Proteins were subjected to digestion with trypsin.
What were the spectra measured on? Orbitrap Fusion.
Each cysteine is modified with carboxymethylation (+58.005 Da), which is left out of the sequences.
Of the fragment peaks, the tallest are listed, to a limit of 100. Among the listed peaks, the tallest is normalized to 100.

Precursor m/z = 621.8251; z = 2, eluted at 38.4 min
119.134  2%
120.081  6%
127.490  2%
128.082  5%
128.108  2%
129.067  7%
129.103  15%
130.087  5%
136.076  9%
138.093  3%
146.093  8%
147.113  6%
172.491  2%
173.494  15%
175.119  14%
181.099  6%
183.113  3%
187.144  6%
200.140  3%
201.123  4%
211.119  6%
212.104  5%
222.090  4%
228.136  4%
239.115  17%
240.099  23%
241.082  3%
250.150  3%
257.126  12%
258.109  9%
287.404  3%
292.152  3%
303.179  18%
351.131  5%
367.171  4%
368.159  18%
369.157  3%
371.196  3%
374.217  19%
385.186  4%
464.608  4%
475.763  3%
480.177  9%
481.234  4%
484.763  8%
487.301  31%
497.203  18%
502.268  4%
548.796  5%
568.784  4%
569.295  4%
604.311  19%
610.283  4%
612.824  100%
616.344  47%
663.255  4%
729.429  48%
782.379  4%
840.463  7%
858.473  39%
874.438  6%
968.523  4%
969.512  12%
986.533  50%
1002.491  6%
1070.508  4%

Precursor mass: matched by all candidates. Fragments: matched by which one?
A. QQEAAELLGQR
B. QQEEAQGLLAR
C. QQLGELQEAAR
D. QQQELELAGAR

The answer is D. Ion matches (b and y): 4 for A, 3 for B, 3 for C and 10 for D.

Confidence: 99%
Matched peaks: 129.07 = int(AG), 175.12 = y1, 239.12 = b2-H2O, 240.10 = b2-NH3, 257.13 = b2, 258.11 = int(QE), 303.18 = y3, 367.17 = b3-H2O, 368.16 = b3-NH3, 371.20 = int(QEL), 374.22 = y4, 385.19 = b3, 484.76 = y9-H2O++, 487.30 = y5, 497.20 = b4-NH3, 548.80 = y10-H2O++, 610.28 = b5-NH3, 612.82 = precursor-H2O++, 616.34 = y6, 729.43 = y7, 840.46 = y8-H2O, 858.47 = y8, 968.52 = y9-H2O, 969.51 = y9-NH3, 986.53 = y9